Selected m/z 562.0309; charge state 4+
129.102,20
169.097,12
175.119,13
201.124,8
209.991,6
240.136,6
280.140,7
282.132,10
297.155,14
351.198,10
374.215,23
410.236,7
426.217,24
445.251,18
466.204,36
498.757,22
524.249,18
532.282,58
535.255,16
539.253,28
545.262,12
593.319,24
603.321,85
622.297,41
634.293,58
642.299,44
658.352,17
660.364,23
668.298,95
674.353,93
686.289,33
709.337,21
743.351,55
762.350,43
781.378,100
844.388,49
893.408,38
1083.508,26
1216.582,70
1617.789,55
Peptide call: AAHGEPAQPAVTATVTTTN[+0.9840]GGHR - strong
Elemental formula: C93H149N31O34
Precursor mass error: +2.7 ppm
Backbone bonds with an ion: 11 of 22
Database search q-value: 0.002
Source protein: 3-ketoacyl-CoA synthase (CHLRE_17g722150v5, A0A2K3CQF4)
Species: Chlamydomonas reinhardtii
Order taken from the database: A1-H3, G4-E5, P9-V11, T12-V15, T18-N19, G20-H22
Peak annotations:
ion	m/z
y1	175.119
b3	280.140
b6^2	282.132
internal PAQ	297.155
y4	426.217
b5	466.204
b7	634.293
y6	642.299
y7	743.351
b8	762.350
y8	844.388
y12	1216.582

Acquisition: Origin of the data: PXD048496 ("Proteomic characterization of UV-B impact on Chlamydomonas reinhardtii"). The sample was obtained from Chlamydomonas reinhardtii. Digested with trypsin. The peptides were measured on Q Exactive HF.